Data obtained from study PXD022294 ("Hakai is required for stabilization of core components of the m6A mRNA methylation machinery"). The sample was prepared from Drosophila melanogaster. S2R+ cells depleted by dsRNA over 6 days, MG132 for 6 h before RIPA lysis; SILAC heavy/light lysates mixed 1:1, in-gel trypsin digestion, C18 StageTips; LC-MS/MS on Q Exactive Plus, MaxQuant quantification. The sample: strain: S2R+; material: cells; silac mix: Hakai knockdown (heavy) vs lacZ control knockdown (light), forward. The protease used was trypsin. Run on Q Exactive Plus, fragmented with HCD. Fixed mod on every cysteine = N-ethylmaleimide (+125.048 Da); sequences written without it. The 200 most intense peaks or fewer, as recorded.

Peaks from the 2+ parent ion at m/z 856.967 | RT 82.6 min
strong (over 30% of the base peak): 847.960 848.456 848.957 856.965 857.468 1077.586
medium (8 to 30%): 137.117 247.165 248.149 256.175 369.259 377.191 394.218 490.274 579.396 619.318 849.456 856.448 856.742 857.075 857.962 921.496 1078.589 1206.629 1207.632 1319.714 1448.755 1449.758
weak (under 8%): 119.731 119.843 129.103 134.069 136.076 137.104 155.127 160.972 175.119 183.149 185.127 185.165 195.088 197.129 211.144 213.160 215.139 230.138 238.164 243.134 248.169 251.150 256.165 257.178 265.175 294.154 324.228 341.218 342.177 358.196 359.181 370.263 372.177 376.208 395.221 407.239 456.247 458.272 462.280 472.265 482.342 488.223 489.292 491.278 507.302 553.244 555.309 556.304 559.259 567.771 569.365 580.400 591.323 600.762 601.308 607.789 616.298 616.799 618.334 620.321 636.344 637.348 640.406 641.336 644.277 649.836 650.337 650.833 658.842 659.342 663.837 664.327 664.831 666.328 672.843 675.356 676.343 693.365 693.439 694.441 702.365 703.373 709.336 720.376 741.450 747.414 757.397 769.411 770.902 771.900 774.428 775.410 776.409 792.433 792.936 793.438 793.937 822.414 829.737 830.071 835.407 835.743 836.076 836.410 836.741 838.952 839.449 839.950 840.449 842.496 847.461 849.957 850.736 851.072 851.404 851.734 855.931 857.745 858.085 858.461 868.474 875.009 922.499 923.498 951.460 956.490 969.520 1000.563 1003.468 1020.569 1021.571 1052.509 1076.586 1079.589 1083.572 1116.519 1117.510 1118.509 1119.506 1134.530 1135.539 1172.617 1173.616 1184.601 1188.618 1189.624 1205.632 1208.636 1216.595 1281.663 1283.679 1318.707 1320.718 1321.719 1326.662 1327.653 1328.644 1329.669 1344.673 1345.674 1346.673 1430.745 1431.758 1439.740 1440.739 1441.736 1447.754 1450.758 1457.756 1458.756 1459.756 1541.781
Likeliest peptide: QK(+8)ELEGVCNPIITK(+8)
Confidence in the match: secure
Theoretical neutral mass: 1711.9150 Da
Share of listed intensity explained: 81%
Bond coverage: 13 of 13
From protein: Heat shock 70 kDa protein cognate 4 (Hsc70-4, P11147)
Protein's organism: Drosophila melanogaster
Peak identities: 155.127 [y(1)], 256.175 [y(2)], 369.259 [y(3)], 482.342 [y(4)], 579.396 [y(5)], 693.439 [y(6)], 921.496 [y(7)], 1020.569 [y(8)], 1077.586 [y(9)], 1206.629 [y(10)], 1319.714 [y(11)], 1448.755 [y(12)], 792.936 [y(13)^2+], 265.175 [b(2)], 394.218 [b(3)], 507.302 [b(4)], 636.344 [b(5)], 693.365 [b(6)], 792.433 [b(7)], 1134.530 [b(9)], 567.771 [b(9)^2+], 616.298 [b(10)^2+], 1344.673 [b(11)], 672.843 [b(11)^2+], 1457.756 [b(12)], 137.117 [y(1)-H2O], 238.164 [y(2)-H2O], 1188.618 [y(10)-H2O], 1430.745 [y(12)-H2O], 247.165 [b(2)-H2O], 248.149 [b(2)-NH3], 376.208 [b(3)-H2O], 377.191 [b(3)-NH3], 489.292 [b(4)-H2O], 490.274 [b(4)-NH3], 618.334 [b(5)-H2O], 619.318 [b(5)-NH3], 675.356 [b(6)-H2O], 676.343 [b(6)-NH3], 774.428 [b(7)-H2O], 775.410 [b(7)-NH3], 1003.468 [b(8)-NH3], 1116.519 [b(9)-H2O], 1117.510 [b(9)-NH3], 559.259 [b(9)-NH3^2+], 607.789 [b(10)-NH3^2+], 1326.662 [b(11)-H2O], 1327.653 [b(11)-NH3], 663.837 [b(11)-H2O^2+], 664.327 [b(11)-NH3^2+], 1439.740 [b(12)-H2O], 1440.739 [b(12)-NH3], 720.376 [b(12)-H2O^2+], 1541.781 [b(13)-NH3], 770.902 [b(13)-H2O^2+], 847.960 [precursor-H2O^2+], 848.456 [precursor-NH3^2+], 856.965 [precursor^2+], 183.149 [internal-PI-CO], 197.129 [internal-IT-H2O], 211.144 [internal-PI], 215.139 [internal-IT], 243.134 [internal-EL], 324.228 [internal-PII], 372.177 [internal-ELE], 553.244 [internal-CNPI], 248.169 [b(2)-H2O 13C], 257.178 [y(2) 13C], 370.263 [y(3) 13C], 395.221 [b(3) 13C], 491.278 [b(4)-NH3 13C], 580.400 [y(5) 13C], 616.799 [b(10)^2+ 13C], 620.321 [b(5)-NH3 13C], 637.348 [b(5) 13C], 664.831 [b(11)-NH3^2+ 13C], 694.441 [y(6) 13C], 776.409 [b(7)-NH3 13C], 793.438 [y(13)^2+ 13C], 793.937 [y(13)^2+ 13C2], 848.957 [precursor-NH3^2+ 13C], 849.456 [precursor-NH3^2+ 13C2], 849.957 [precursor-NH3^2+ 13C3], 857.468 [precursor^2+ 13C], 857.962 [precursor^2+ 13C2], 858.461 [precursor^2+ 13C3], 922.499 [y(7) 13C], 923.498 [y(7) 13C2], 1021.571 [y(8) 13C], 1078.589 [y(9) 13C], 1079.589 [y(9) 13C2], 1118.509 [b(9)-NH3 13C], 1119.506 [b(9)-NH3 13C2], 1135.539 [b(9) 13C], 1189.624 [y(10)-H2O 13C], 1207.632 [y(10) 13C], 1208.636 [y(10) 13C2], 1320.718 [y(11) 13C], 1321.719 [y(11) 13C2], 1345.674 [b(11) 13C], 1346.673 [b(11) 13C2], 1431.758 [y(12)-H2O 13C], 1441.736 [b(12)-NH3 13C], 1449.758 [y(12) 13C], 1450.758 [y(12) 13C2], 1458.756 [b(12) 13C], 1459.756 [b(12) 13C2]